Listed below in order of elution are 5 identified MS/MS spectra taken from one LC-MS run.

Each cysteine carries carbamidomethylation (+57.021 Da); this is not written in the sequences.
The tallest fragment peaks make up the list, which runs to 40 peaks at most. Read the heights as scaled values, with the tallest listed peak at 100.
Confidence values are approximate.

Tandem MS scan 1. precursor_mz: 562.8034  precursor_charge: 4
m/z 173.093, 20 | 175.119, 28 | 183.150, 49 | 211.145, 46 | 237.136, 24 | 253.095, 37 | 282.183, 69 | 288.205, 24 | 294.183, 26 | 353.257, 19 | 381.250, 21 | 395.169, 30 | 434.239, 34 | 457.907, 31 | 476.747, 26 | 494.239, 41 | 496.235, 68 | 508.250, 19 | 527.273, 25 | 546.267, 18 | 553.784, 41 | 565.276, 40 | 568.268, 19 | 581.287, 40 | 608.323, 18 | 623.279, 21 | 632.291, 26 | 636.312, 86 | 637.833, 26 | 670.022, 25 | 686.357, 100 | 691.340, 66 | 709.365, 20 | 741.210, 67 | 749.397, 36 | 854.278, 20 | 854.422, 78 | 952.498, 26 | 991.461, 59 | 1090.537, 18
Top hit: AAVHDAALKPLAVHYEQATSR
Confidence: firm, 99%
Matched peaks:
686.357  y12 2+
636.312  b7
282.183  int PLA
496.235  y8 2+
691.340  y6
991.461  y8
183.150  int PL-CO
211.145  int PL
494.239  b5
565.276  b6
581.287  y10 2+
253.095  int HD
749.397  b8
434.239  y4
457.907  y12 3+
395.169  int HDAA
175.119  y1
637.833  y11 2+
237.136  int VH
381.250  int PLAV
173.093  int AT
1090.537  y9

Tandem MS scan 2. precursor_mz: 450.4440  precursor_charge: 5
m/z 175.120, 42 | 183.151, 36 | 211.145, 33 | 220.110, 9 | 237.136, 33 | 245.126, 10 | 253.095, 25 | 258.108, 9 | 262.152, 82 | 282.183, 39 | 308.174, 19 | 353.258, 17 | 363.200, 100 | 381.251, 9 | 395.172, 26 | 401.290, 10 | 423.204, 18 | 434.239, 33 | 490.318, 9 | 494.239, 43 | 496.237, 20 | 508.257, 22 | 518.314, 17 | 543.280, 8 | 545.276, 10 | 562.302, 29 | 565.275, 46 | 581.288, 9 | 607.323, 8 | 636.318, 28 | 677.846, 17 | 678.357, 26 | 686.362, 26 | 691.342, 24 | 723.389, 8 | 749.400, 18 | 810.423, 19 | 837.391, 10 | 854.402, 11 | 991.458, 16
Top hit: AAVHDAALKPLAVHYEQATSR
Confidence: firm, 99%
Matched peaks:
363.200  y3
262.152  y2
565.275  b6
494.239  b5
175.120  y1
282.183  int PLA
183.151  int PL-CO
434.239  y4
211.145  int PL
237.136  int VH
562.302  y5
636.318  b7
686.362  y12 2+
395.172  int HDAA
253.095  int HD
691.342  y6
496.237  y8 2+
308.174  int AVH
423.204  int AVHD
749.400  b8
677.846  y12-NH3 2+
518.314  int PLAVH
991.458  y8
854.402  y7
545.276  y5-NH3
245.126  y2-NH3
837.391  y7-NH3
581.288  y10 2+
381.251  int PLAV
258.108  int EQ

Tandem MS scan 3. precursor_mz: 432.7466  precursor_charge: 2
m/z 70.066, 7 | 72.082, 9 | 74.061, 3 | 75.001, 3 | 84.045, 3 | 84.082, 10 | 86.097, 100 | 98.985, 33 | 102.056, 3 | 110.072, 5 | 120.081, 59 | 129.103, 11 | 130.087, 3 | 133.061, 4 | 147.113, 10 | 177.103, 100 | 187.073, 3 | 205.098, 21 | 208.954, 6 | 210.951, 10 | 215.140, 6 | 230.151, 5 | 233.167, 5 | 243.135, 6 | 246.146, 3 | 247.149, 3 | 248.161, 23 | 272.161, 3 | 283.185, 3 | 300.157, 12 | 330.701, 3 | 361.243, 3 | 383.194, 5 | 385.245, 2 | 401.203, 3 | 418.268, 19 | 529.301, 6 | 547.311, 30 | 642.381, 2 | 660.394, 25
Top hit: GFIEGLTK
Confidence: good, 95%
Matched peaks:
86.097  imm(L/I)
177.103  a2
120.081  imm(F)
547.311  y5
660.394  y6
248.161  y2
205.098  b2
418.268  y4
300.157  int IEG
129.103  y1-H2O
84.082  imm(K-NH3)
147.113  y1
529.301  y5-H2O
215.140  int LT
243.135  int IE
230.151  y2-H2O
130.087  y1-NH3
84.045  imm(E-H2O)
330.701  y6 2+
187.073  int EG
74.061  imm(T)
102.056  imm(E)
401.203  int EGLT
361.243  y3
272.161  int GLT
642.381  y6-H2O

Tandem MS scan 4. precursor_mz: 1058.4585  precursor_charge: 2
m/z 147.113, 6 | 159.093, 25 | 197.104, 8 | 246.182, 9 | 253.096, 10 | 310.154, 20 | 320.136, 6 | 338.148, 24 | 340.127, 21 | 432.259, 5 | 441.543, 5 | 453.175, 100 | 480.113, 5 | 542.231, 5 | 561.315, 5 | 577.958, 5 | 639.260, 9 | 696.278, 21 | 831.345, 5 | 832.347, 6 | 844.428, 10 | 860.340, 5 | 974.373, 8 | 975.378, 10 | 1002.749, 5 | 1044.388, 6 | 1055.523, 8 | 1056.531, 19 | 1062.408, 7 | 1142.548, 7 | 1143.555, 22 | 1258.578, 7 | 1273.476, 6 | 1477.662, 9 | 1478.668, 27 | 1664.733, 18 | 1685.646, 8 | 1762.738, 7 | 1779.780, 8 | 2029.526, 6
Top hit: (ac)-ASHDWGYDSPNGPEEWVK
Confidence: firm, 99%
Matched peaks:
453.175  b4
159.093  imm(W)
338.148  b3
696.278  b6
340.127  int SHD
310.154  a3
844.428  y7
253.096  int HD
1477.662  y13
246.182  y2
639.260  b5
974.373  b8
1055.523  y9
1142.548  y10
147.113  y1
320.136  b3-H2O
542.231  int PEEW
432.259  y3
561.315  y4

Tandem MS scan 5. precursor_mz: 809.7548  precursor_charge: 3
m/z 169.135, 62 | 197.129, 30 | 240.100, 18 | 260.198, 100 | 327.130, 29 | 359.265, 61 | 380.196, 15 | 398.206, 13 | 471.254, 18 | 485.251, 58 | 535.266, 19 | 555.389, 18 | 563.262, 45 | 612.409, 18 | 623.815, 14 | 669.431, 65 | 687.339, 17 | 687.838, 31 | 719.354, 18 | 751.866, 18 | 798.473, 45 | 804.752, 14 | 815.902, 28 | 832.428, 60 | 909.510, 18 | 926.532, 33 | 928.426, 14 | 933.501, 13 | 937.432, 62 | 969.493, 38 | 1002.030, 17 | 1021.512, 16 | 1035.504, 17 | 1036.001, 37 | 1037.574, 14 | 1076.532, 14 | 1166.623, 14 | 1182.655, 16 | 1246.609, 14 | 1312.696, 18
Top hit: GDGPVHGVIHFEQQQEGGPVVLK
Confidence: firm, 99%
Matched peaks:
260.198  y2
669.431  y7
169.135  int PV-CO
359.265  y3
832.428  b9
485.251  b10 2+
563.262  b6
798.473  y8
969.493  b10
926.532  y9
197.129  int PV
327.130  b4
535.266  a6
555.389  y5
612.409  y6
719.354  b8
909.510  y9-NH3
687.339  b13 2+
1182.655  y11
928.426  b18-NH3 2+
1037.574  y10-NH3

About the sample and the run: Protein cleavage by trypsin. The instrument was Q Exactive HF.